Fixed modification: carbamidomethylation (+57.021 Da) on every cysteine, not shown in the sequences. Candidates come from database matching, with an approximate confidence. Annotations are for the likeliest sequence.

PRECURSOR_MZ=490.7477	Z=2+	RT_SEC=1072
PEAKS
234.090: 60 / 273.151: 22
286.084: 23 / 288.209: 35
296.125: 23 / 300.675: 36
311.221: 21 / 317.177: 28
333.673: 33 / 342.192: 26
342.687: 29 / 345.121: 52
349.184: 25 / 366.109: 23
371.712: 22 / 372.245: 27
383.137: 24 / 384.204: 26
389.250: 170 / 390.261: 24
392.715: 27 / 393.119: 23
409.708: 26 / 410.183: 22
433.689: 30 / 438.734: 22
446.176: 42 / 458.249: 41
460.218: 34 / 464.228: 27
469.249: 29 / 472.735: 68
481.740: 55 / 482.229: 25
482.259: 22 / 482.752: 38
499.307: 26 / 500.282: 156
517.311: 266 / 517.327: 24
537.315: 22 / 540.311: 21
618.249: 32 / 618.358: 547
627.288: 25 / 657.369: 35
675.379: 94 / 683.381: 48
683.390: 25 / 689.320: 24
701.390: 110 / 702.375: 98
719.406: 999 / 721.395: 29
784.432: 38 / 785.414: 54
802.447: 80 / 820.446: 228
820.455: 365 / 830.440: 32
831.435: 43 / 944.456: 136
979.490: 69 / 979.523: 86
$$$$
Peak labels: 389.25 -> y3 +TIR | 517.31 -> y4 +Q | 618.36 -> y5 +T | 719.41 -> y6 +T | 820.46 -> y7 +T | 500.28 -> y4-NH3 | 300.68 -> y5-H2O++ | 701.39 -> y6-H2O | 702.38 -> y6-NH3 | 802.45 -> y7-H2O | 345.12 -> b3-H2O | 446.18 -> b4-H2O | 234.09 -> a2 | 481.74 -> precursor-H2O++ | 482.23 -> precursor-NH3++
Proposed sequence: CTTTQTIR
Est. probability: 99%
Mods: only the fixed ones | Elemental formula: C38H69N13O15S | Precursor mass error: +5.3 ppm | Share of listed intensity explained: 62% | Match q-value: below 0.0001 | Protein match: L-type lectin-like domain-containing protein (D1632_03300, A0A3M7LE36) | Residues: 576-583 | Organism: Chryseobacterium nematophagum

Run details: The sample was obtained from Chryseobacterium nematophagum. Conditions of this sample: material: culture supernatant (secreted proteins); genotype: wild type; time: overnight culture; extract: TCA precipitation. The proteins had been digested by trypsin. MS instrument: timsTOF HT.